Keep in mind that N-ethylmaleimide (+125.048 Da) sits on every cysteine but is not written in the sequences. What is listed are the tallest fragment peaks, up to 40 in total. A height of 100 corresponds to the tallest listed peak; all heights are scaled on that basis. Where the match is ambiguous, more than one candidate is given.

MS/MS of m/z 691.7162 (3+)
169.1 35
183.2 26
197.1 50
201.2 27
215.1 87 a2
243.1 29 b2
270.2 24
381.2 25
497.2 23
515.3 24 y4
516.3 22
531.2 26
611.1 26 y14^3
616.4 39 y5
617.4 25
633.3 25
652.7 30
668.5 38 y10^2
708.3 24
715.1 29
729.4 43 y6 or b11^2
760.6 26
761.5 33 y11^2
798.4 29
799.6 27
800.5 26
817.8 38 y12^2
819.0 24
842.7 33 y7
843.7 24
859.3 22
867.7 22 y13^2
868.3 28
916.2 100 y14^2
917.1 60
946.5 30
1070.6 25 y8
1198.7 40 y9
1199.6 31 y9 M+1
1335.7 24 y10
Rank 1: ELPVLWHQCLLTLVQR
Assignment confidence: 0.99
Alternative assignments: nothing close
Mods: only the fixed ones; Elemental formula: C96H153N25O24S; Theoretical neutral mass: 2072.1241 Da; Precursor mass error: +1.3 ppm; Explained intensity: 48%; Bond coverage: 10 of 15; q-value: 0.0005; Protein's organism: Homo sapiens

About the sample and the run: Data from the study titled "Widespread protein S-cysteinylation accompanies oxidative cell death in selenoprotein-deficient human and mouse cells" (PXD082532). Species in the dataset: Homo sapiens and Mus musculus. Recorded for this sample: extract: in-gel tryptic digest. Protein digestion was performed with trypsin. Data were collected with HCD fragmentation on Orbitrap Fusion Lumos. Expect fragment mass errors of up to 0.5 m/z.